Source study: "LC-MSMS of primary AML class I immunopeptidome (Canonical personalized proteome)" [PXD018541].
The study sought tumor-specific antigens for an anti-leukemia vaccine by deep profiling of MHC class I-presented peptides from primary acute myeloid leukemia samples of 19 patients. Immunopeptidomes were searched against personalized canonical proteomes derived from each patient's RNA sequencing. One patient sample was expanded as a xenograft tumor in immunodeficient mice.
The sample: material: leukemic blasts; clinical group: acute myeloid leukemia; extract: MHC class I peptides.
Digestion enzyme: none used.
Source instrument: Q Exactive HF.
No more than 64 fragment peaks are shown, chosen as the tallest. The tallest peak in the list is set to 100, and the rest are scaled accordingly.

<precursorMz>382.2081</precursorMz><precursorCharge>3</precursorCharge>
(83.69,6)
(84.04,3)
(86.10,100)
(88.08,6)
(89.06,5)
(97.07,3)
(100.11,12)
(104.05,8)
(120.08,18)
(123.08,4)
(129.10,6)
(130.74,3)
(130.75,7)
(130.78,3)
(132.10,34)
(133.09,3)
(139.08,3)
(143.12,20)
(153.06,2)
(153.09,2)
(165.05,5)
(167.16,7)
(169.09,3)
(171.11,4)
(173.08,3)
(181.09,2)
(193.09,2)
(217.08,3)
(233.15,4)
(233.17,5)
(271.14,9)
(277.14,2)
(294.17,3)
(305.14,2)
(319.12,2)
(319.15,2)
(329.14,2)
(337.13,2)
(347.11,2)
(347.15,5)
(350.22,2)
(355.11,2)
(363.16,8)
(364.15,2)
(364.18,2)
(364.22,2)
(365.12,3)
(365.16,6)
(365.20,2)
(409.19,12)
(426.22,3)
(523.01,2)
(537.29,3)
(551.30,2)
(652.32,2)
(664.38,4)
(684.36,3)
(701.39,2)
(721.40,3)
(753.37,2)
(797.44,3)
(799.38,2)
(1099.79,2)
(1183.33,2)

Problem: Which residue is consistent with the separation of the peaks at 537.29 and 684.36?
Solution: The gap amounts to 147.07; the matching residue is phenylalanine (F) at residue mass 147.07.

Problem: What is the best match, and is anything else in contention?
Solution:
- RHDKFLDTL (very strong, 99%)

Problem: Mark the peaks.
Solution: 132.10 is y1, 233.15 is y2, 294.17 is b2, 409.19 is b3, 537.29 is b4, 684.36 is b5, 797.44 is b6, 277.14 is b2-17, 139.08 is b2-17^2, 217.08 is internal DT, 86.10 is L/I immonium, 120.08 is F immonium

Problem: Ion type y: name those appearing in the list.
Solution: y1 and y2.

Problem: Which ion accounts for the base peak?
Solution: The signal at m/z 86.10 corresponds to L/I immonium, namely the immonium ion of leucine or isoleucine.